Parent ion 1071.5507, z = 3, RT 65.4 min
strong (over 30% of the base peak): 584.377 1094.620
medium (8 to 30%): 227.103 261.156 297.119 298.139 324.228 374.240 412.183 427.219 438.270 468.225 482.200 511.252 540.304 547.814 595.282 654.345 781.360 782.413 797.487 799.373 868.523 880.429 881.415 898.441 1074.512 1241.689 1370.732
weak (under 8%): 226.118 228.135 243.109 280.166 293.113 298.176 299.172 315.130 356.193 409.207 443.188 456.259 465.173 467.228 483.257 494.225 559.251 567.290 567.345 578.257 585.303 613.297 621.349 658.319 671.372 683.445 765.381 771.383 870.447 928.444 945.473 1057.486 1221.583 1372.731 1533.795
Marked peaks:
y5 584.38
y10 1094.62
b8 898.44
y3 374.24
y2 261.16
int PEANV 511.25
y11 1241.69
b5-H2O 482.20
y12 1370.73
int PE 227.10
y10++ 547.81
b3-H2O 297.12
int PEAN 412.18
b6-H2O 595.28
y8 868.52
b8-H2O 880.43
int PISELN 654.35
b8-NH3 881.42
b7 799.37
b7-H2O 781.36
int PIL 324.23
int PISE 427.22
int PEA 298.14
int PISEL 540.30
y7 797.49
int PILN 438.27
y6 683.45
b6 613.30
int NQ 243.11
y5-NH3 567.35
y13 1533.80
int YE 293.11
b3 315.13
int LN 228.14
y11++ 621.35
int QGL 299.17
a8 870.45
int PIS 298.18
a7 771.38
int GLWV 456.26
int PIS-H2O 280.17
b4 443.19
int LNQ 356.19
a6 585.30
Shortlist:
1) EGQQGLWVPISELNQYEFPEANVPILNK (prob. 0.99)
PTMs: none
Formula: C147H222N36O45
Theoretical neutral mass: 3211.6190 Da
Explained intensity: 83%
Bonds covered: 15 of 27
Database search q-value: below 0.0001
Protein match: 8-oxo-dGTP diphosphatase (mutT, B6ELG7)
Protein positions: 99-126
Protein's organism: Aliivibrio salmonicida
Measured neutral mass: 3211.630 Da

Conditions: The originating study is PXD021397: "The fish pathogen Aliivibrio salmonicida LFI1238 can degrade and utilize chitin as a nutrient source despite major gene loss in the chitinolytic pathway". The sample is from Aliivibrio salmonicida LFI1238. Recorded for this sample: strain: LFI1238; medium: minimal medium with 1% beta-chitin as sole carbon source; time: mid-exponential phase. Protein digestion was performed with trypsin. The fragmentation method was HCD, and the measurements were made on Q Exactive.